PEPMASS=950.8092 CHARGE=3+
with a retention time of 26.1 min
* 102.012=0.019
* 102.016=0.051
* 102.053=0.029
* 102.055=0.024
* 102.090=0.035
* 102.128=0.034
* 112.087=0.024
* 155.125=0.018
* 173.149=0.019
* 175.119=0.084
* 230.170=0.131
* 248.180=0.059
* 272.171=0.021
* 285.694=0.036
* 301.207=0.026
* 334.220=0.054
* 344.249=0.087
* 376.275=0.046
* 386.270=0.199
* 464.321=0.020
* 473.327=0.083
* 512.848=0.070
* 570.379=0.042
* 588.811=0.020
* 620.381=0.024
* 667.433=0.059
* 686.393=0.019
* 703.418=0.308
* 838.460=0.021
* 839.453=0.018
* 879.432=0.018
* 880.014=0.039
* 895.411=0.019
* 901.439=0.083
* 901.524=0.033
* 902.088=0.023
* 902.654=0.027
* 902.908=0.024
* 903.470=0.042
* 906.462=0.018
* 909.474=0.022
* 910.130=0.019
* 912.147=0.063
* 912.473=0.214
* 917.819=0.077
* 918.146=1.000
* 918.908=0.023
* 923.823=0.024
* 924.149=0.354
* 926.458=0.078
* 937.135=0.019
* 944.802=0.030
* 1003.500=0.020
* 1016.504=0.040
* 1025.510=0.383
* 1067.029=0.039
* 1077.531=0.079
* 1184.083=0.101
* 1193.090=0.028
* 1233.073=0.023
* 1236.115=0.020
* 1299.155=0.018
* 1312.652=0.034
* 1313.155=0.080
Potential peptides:
* [TMT6plex]-RPHT[Phospho]PTPGIYMGRPTYGGGPSVSR (medium)
* [TMT6plex]-RPHTPT[Phospho]PGIYMGRPTYGGGPSVSR (very low)
Same sequence; the site is what is uncertain.
Precursor neutral mass: 2849.406 Da
Marked peaks under the best match: R-NH3 immonium = 112.09, y1 = 175.12, tag ion = 230.17, b1 = 386.27, b3 = 620.38, b4-H3PO4 = 703.42, b13-H3PO4 2+ = 838.46, y9 = 879.43, b6-H3PO4 = 901.52, precursor-H3PO4 3+ = 918.15, y18 2+ = 926.46, precursor-H2O 3+ = 944.80, y20-H2O 2+ = 1016.50, y20 2+ = 1025.51, y21-H3PO4 2+ = 1067.03, y11 = 1077.53, y23-H3PO4 2+ = 1184.08, y23 2+ = 1233.07

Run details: Derived from Danio rerio. The sample: material: liver; extract: IMAC phosphopeptide enrichment; tmt mix: wild type and elovl6 knockout livers. Digestion was done with trypsin. Fragmentation was carried out by HCD, with Q Exactive Plus as the instrument.